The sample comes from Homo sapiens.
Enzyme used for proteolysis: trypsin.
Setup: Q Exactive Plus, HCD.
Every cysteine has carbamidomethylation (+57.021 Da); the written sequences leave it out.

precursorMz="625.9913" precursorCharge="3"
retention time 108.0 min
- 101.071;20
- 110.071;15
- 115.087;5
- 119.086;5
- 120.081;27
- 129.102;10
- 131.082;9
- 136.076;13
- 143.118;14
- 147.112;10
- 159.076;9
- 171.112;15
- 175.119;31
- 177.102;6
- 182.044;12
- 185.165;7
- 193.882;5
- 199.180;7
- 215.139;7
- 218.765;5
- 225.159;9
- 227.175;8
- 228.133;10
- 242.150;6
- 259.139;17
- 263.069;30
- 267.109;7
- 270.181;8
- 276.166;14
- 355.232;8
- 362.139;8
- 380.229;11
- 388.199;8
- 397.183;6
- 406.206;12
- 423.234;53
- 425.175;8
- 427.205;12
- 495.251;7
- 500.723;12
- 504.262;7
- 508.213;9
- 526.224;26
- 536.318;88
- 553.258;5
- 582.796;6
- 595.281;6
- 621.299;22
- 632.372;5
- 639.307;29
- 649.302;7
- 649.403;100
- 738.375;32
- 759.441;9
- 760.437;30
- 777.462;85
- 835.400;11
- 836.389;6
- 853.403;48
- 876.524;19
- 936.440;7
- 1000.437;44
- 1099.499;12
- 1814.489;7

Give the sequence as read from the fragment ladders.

The 3+ precursor ion, m/z 625.9913, has neutral mass 1874.952 Da.

y series | from C-terminus | start H2O + H+ (19.018):
y1 175.119: +156.101 = R
y2 276.166: +101.047 = T
y3 423.234: +147.068 = F
y4 536.318: +113.084 = L/I
y5 649.403: +113.085 = L/I
y6 777.462: +128.059 = Q
y7 876.524: +99.062 = V
Beyond the last y ion, up to the whole peptide (MH+): 999.44 = residues not identified by this step

Starting from a proton (1.007), the b series reads from the N-terminus:
b2 159.076: +158.069 = a gap that could be A + S, or G + T
b4 425.175: +266.099 = a gap that could be E + H
b5 526.224: +101.049 = T
b6 639.307: +113.083 = L/I
b7 738.375: +99.068 = V
b8 853.403: +115.028 = D
b9 1000.437: +147.034 = M(+15.99)
b10 1099.499: +99.062 = V

These steps get as far as <gap 158.069><gap 266.099>TLVDM(+15.99)VQLLFTR, leaving the gaps open. Read L as L or I.

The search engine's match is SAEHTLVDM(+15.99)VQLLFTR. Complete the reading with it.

The gap of 158.069 is SA, calculated 158.069.
The gap of 266.099 is EH, calculated 266.102.
The whole peptide comes to 1874.956 Da, against 1874.952 measured.

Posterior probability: 0.99
Ion assignments:
y1: 175.119
y2: 276.166
y3: 423.234
y4: 536.318
y5: 649.403
y6: 777.462
y7: 876.524
b2: 159.076
b4: 425.175
b5: 526.224
b6: 639.307
b7: 738.375
b8: 853.403
b8^2+: 427.205
b9: 1000.437
b9^2+: 500.723
b10: 1099.499
y2-17: 259.139
y3-17: 406.206
y5-17: 632.372
y6-17: 760.437
y6-18^2+: 380.229
b5-18: 508.213
b6-18: 621.299
b8-18: 835.400
b9-64: 936.440
a2: 131.082
a4: 397.183
internal LL-28: 199.180
internal TL: 215.139
internal LL: 227.175
internal VQ: 228.133
internal QL: 242.150
internal DM(+15.99): 263.069
internal EH: 267.109
internal QLL: 355.232
internal VDM(+15.99): 362.139
imm Q: 101.071
imm H: 110.071
imm F: 120.081